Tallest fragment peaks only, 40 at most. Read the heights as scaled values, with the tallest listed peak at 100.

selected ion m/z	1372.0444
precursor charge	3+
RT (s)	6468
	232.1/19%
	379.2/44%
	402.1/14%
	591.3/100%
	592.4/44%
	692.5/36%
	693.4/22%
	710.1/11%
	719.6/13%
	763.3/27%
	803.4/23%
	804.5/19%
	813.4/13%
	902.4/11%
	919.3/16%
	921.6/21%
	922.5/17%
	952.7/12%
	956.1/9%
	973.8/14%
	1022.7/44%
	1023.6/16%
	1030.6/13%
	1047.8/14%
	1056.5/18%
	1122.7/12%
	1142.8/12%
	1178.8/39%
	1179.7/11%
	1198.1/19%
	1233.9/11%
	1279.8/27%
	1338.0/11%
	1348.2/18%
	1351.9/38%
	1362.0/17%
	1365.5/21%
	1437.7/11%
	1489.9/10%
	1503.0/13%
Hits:
- LATPTTDEARLPAVLANTAGFVYYVSITGVTGTATPDFGR (prob. 0.90)
Molecular formula: C185H289N47O59
Bond coverage: 12 of 39
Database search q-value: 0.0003
Protein match: Tryptophan synthase alpha chain (trpA, A9VWE9)
Taxon: Methylorubrum extorquens
Neutral mass: 4113.111 Da
Order taken from the database: L1-R10, L11-A13, V14-S26, G29-V30, G32-T33, P36-D37, G39-R40
Peak labels: 232.1 = y2, 379.2 = y3, 591.3 = y5, 592.4 = y5 M+1, 692.5 = y6, 763.3 = y7, 921.6 = y9, 973.8 = b20-H2O++, 1022.7 = y10, 1023.6 = y10 M+1, 1056.5 = b10, 1178.8 = y12, 1179.7 = y12 M+1, 1279.8 = y13, 1338.0 = b13, 1362.0 = b26++

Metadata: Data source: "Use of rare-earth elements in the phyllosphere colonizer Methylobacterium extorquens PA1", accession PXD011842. This sample is of Methylorubrum extorquens PA1 origin. The sample: strain: PA1; material: bacterial cells. The enzyme used for digestion was trypsin. Instrument: Orbitrap Fusion, HCD. Low-resolution MS/MS; allow 0.5 m/z on fragment masses.